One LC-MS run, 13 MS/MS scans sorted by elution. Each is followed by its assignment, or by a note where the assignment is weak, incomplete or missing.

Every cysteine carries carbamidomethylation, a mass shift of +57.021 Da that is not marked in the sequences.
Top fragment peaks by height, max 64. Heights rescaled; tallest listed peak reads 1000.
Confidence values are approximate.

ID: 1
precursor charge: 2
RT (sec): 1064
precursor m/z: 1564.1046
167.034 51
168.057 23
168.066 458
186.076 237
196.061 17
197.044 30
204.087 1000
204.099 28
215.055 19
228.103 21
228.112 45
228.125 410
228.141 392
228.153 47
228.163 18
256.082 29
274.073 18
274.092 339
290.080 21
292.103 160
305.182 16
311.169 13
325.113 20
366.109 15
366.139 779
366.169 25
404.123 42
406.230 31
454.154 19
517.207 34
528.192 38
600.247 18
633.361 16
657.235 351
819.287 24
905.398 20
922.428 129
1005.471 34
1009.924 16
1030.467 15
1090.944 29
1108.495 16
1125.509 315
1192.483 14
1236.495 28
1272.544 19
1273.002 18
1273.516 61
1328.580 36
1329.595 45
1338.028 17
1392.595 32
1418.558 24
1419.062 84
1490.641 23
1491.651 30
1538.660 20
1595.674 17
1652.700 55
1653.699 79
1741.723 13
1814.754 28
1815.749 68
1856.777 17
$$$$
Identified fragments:
305.182 y3+
406.230 y4+
633.361 y6+
290.080 b2+
404.123 b3+
517.207 b4+
600.247 b5-H2O+
168.066 ox HexNAc-2H2O
186.076 ox HexNAc-H2O
204.087 ox HexNAc
274.092 ox NeuAc-H2O
292.103 ox NeuAc
366.139 ox HexHexNAc
528.192 ox Hex2HexNAc
657.235 ox HexHexNAcNeuAc
922.428 Y0+
1125.509 Y1+
1328.580 Y2+
1490.641 Y3+
1652.700 Y4+
1814.754 Y5+
1491.651 Y3+ 13C
1653.699 Y4+ 13C
Possible sequences: {"CEN(HexNAc4Hex5NeuAc2)LTTGK": "90%"}
Molecular formula: C120H199N17O76S | Precursor error: -0.1 ppm | Precursor neutral mass: 3126.195 Da

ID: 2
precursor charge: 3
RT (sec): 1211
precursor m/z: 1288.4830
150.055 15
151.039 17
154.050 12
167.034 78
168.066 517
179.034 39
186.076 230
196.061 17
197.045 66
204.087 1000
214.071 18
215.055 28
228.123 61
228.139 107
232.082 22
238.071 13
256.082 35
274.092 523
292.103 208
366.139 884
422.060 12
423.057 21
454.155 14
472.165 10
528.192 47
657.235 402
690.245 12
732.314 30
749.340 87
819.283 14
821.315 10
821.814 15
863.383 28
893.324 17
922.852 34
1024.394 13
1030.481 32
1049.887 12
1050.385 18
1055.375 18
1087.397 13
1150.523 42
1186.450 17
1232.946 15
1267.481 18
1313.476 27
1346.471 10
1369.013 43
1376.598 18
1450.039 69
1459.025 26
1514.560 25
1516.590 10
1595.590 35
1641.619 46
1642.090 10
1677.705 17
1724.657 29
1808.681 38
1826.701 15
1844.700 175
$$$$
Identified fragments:
749.340 y6+
863.383 y7+
1087.397 b9+
732.314 y6-NH3+
168.066 ox HexNAc-2H2O
186.076 ox HexNAc-H2O
204.087 ox HexNAc
274.092 ox NeuAc-H2O
292.103 ox NeuAc
366.139 ox HexHexNAc
528.192 ox Hex2HexNAc
657.235 ox HexHexNAcNeuAc
821.315 Y0++
922.852 Y1++
1024.394 Y2++
1186.450 Y4++
1267.481 Y5++
1641.619 Y0+
1844.700 Y1+
821.814 Y0++ 13C
Possible sequences: {"NCCNTENPPGCYR carrying about 2222 Da of N-glycan of unsettled composition": "90%"}
Precursor neutral mass: 3862.427 Da

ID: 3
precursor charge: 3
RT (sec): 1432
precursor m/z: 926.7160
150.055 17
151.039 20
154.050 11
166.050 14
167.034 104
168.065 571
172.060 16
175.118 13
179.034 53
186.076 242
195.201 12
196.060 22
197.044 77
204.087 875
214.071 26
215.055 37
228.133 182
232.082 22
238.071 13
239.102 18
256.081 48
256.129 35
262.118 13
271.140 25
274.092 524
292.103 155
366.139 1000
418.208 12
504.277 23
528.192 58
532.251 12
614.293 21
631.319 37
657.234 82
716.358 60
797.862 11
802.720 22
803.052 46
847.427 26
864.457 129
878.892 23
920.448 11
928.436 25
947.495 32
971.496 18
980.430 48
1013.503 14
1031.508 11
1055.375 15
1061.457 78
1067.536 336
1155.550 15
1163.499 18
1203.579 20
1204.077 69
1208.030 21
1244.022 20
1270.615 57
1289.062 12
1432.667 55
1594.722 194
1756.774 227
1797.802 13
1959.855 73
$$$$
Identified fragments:
271.140 b3+
418.208 b4+
532.251 b5+
631.319 b6+
614.293 b6-NH3+
168.065 ox HexNAc-2H2O
186.076 ox HexNAc-H2O
204.087 ox HexNAc
274.092 ox NeuAc-H2O
292.103 ox NeuAc
366.139 ox HexHexNAc
528.192 ox Hex2HexNAc
657.234 ox HexHexNAcNeuAc
797.862 Y4++
864.457 Y0+
878.892 Y5++
1067.536 Y1+
1270.615 Y2+
1432.667 Y3+
1594.722 Y4+
1756.774 Y5+
262.118 internal NF
Possible sequences: {"GVNFN(HexNAc4Hex5NeuAc1)VSK": "90%"}
Molecular formula: C111H180N16O65 | Precursor error: -0.4 ppm | Precursor neutral mass: 2777.126 Da

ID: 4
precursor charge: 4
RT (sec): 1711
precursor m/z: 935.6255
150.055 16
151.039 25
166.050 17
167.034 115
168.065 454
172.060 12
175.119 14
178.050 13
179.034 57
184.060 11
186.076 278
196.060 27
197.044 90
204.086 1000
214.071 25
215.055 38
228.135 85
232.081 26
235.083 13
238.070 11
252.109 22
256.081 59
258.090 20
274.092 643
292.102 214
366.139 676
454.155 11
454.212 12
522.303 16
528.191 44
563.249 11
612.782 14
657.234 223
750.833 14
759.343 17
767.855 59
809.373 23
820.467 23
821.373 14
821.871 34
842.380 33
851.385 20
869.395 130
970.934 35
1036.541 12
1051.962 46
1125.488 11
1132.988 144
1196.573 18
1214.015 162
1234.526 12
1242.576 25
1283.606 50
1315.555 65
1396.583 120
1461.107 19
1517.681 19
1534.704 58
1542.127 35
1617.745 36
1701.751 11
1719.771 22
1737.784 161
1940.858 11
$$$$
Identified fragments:
175.119 y1+
522.303 y4+
820.467 y7+
1036.541 y9+
1196.573 y10+
1283.606 y11+
252.109 b2+
235.083 b2-NH3+
168.065 ox HexNAc-2H2O
186.076 ox HexNAc-H2O
204.086 ox HexNAc
274.092 ox NeuAc-H2O
292.102 ox NeuAc
366.139 ox HexHexNAc
528.191 ox Hex2HexNAc
657.234 ox HexHexNAcNeuAc
767.855 Y0++
869.395 Y1++
970.934 Y2++
1051.962 Y3++
1132.988 Y4++
1214.015 Y5++
1534.704 Y0+
1737.784 Y1+
1940.858 Y2+
Possible sequences: {"N(HexNAc4Hex5NeuAc2)HSCSEGQISIFR": "90%"}
Molecular formula: C147H235N27O83S | Precursor error: +0.3 ppm | Precursor neutral mass: 3738.473 Da

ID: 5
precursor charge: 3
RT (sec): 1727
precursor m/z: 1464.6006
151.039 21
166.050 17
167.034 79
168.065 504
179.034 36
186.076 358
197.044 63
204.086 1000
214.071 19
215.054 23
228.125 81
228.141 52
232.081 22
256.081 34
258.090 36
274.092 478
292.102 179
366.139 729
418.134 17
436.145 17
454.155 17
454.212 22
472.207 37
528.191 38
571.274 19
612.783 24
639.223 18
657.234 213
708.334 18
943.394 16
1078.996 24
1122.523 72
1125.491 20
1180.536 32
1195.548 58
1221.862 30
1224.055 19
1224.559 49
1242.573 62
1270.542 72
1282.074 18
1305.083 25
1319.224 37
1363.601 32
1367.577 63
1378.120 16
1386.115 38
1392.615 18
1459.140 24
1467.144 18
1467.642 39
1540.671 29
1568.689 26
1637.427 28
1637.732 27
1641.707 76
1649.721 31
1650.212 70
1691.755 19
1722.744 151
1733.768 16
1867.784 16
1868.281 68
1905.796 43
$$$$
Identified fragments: nothing assigned
Possible sequences: no reliable match
Precursor neutral mass: 4390.780 Da

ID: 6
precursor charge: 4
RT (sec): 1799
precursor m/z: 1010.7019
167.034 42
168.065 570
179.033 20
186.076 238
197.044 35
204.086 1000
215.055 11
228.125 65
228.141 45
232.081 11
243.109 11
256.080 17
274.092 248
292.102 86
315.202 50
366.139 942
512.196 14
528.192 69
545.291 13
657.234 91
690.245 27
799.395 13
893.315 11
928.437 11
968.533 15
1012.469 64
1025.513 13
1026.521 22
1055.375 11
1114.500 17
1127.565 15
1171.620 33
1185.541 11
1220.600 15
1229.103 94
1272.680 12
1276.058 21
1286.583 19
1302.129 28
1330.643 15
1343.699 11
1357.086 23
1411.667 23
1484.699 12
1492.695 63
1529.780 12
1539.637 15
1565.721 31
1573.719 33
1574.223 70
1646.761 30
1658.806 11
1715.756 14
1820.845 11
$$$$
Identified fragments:
315.202 y3+
545.291 y5+
968.533 y9+
799.395 b8+
928.437 b9+
1114.500 b11+
1185.541 b12+
1286.583 b13+
1025.513 y20-H2O++
168.065 ox HexNAc-2H2O
186.076 ox HexNAc-H2O
204.086 ox HexNAc
366.139 ox HexHexNAc
528.192 ox Hex2HexNAc
1127.565 Y0++
1229.103 Y1++
1330.643 Y2++
1411.667 Y3++
1492.695 Y4++
1573.719 Y5++
243.109 internal NQ
1574.223 Y5++ 13C
Possible sequences: {"ADGTVNQIEGEATPVNLTEPAK carrying about 1785 Da of N-glycan of unsettled composition, taking the precursor as the M+1 isotope peak": "90%"}
Precursor neutral mass: 4038.778 Da

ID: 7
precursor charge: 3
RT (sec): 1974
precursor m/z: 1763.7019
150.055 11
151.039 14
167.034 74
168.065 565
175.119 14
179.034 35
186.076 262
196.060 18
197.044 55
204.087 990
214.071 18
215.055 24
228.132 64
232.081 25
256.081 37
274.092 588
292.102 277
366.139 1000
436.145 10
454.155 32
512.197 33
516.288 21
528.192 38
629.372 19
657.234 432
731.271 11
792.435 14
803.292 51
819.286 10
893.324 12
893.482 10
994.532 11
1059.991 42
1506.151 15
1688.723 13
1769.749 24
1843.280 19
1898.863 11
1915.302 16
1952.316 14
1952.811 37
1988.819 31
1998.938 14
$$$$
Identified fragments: nothing assigned
Possible sequences: unidentified
Precursor neutral mass: 5288.084 Da

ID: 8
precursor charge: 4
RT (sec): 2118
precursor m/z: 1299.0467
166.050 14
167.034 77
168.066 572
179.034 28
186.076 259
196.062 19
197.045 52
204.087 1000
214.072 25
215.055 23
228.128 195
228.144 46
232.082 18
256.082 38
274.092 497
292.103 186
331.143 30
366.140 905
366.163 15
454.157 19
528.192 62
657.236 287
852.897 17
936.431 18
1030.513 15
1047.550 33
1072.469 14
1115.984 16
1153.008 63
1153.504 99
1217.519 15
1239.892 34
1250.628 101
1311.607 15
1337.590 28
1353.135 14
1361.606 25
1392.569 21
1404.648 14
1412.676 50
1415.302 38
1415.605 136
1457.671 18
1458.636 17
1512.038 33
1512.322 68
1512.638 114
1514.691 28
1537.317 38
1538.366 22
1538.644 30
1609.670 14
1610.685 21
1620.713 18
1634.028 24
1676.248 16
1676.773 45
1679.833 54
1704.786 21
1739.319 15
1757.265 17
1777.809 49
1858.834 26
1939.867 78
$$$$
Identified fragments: nothing assigned
Possible sequences: unidentified
Precursor neutral mass: 5192.158 Da

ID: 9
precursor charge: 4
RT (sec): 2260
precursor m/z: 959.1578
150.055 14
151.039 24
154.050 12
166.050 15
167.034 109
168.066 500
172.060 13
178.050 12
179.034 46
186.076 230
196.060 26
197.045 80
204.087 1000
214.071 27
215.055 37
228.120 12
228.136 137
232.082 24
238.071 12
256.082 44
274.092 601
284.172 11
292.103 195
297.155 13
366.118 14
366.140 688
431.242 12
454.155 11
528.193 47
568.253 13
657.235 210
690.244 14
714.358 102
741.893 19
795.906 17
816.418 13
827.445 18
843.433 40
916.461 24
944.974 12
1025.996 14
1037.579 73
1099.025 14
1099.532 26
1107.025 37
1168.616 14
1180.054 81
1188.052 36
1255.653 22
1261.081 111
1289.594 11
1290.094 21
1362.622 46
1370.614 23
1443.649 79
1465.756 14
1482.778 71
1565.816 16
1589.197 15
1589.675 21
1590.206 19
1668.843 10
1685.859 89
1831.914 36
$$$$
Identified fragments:
284.172 y2+
431.242 y3+
714.358 y6+
827.445 y7+
1037.579 y9+
1168.616 y10+
1255.653 y11+
228.136 b2+
297.155 b3-H2O+
168.066 ox HexNAc-2H2O
186.076 ox HexNAc-H2O
204.087 ox HexNAc
274.092 ox NeuAc-H2O
292.103 ox NeuAc
366.140 ox HexHexNAc
528.193 ox Hex2HexNAc
657.235 ox HexHexNAcNeuAc
741.893 Y0++
843.433 Y1++
916.461 Y1+Fuc++
944.974 Y2++
1025.996 Y3++
1107.025 Y4++
1188.052 Y5++
1482.778 Y0+
1685.859 Y1+
1831.914 Y1+Fuc+
568.253 internal PADFH
Possible sequences: {"N(HexNAc4Hex5Fuc1NeuAc2)LSMPLLPADFHK": "90%"}
Molecular formula: C158H253N23O83S | Precursor error: +0.4 ppm | Precursor neutral mass: 3832.602 Da

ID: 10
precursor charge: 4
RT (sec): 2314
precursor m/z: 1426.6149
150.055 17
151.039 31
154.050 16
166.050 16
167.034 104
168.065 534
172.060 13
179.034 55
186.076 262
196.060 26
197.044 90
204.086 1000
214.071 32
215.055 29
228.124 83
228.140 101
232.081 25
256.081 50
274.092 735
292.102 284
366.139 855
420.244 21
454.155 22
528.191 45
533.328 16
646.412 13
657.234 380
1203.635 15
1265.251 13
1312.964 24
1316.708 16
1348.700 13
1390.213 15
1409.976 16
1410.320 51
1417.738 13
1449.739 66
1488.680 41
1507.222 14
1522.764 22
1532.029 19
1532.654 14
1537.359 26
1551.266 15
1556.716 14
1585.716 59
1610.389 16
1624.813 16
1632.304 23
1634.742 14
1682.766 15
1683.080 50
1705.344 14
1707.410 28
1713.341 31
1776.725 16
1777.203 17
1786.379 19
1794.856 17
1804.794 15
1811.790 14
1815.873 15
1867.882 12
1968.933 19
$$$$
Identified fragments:
420.244 y4+
533.328 y5+
646.412 y6+
1203.635 y10+
1316.708 y11+
168.065 ox HexNAc-2H2O
186.076 ox HexNAc-H2O
204.086 ox HexNAc
274.092 ox NeuAc-H2O
292.102 ox NeuAc
366.139 ox HexHexNAc
528.191 ox Hex2HexNAc
657.234 ox HexHexNAcNeuAc
1449.739 Y1++
1522.764 Y1+Fuc++
1551.266 Y2++
1632.304 Y3++
Possible sequences: {"M(ox)VSHHN(HexNAc5Hex6Fuc1NeuAc3)LTTGATLINEQWLLTTAK picked at isotope +1": "90%"}
Molecular formula: C233H377N41O120S | Precursor neutral mass: 5702.430 Da (M+1 peak)

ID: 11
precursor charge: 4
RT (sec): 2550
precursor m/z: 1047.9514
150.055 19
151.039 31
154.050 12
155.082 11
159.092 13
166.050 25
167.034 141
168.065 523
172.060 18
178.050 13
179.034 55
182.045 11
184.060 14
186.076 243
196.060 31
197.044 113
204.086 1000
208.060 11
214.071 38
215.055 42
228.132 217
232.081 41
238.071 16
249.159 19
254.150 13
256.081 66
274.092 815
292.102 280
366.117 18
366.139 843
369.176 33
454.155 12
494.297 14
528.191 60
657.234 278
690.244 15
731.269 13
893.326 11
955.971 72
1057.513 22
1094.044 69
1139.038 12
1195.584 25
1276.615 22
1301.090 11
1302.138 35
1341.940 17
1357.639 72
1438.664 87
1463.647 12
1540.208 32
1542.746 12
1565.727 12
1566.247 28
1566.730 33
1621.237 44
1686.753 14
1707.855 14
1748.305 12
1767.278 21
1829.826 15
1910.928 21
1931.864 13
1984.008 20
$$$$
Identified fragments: nothing assigned
Possible sequences: no reliable match
Precursor neutral mass: 4187.776 Da

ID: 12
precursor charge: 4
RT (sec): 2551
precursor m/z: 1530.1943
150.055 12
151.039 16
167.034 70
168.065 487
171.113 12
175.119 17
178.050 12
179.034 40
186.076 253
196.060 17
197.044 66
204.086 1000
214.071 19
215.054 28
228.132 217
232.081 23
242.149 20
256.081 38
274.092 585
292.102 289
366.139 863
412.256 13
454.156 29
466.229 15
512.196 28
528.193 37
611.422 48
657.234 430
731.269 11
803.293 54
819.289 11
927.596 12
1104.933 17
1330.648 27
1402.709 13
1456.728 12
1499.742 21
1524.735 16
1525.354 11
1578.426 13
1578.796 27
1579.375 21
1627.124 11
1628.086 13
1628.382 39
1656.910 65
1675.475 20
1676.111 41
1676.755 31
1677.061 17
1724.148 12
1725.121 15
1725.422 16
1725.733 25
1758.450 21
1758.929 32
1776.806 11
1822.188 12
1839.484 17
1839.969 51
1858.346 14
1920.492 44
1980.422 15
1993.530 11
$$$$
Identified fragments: nothing assigned
Possible sequences: no confident match
Precursor neutral mass: 6116.748 Da

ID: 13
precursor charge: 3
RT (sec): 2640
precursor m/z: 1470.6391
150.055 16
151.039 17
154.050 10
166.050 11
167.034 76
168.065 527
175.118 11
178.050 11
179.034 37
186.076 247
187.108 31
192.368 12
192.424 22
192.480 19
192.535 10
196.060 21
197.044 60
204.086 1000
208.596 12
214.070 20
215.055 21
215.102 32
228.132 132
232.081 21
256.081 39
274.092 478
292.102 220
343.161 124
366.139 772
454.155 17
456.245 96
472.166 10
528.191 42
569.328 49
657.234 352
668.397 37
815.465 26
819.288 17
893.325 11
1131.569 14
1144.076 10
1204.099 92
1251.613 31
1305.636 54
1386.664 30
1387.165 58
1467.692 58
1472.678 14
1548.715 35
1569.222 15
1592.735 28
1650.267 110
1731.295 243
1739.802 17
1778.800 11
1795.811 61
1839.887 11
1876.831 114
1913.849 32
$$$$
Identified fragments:
175.118 y1+
215.102 b2+
343.161 b3+
456.245 b4+
569.328 b5+
668.397 b6+
815.465 b7+
187.108 a2+
168.065 ox HexNAc-2H2O
186.076 ox HexNAc-H2O
204.086 ox HexNAc
274.092 ox NeuAc-H2O
292.102 ox NeuAc
366.139 ox HexHexNAc
528.191 ox Hex2HexNAc
657.234 ox HexHexNAcNeuAc
1204.099 Y1++
1305.636 Y2++
1386.664 Y3++
1467.692 Y4++
1548.715 Y5++
228.132 internal VQ
1387.165 Y3++ 13C
Possible sequences: {"DVQIIVFPEDGIHGFN(HexNAc4Hex5NeuAc2)FTR picked at isotope +1": "90%"}
Molecular formula: C186H286N32O90 | Precursor neutral mass: 4408.895 Da (M+1 peak)

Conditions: Sample conditions: material: serum. Digestion of the proteins employed trypsin. For these spectra the fragmentation method was HCD.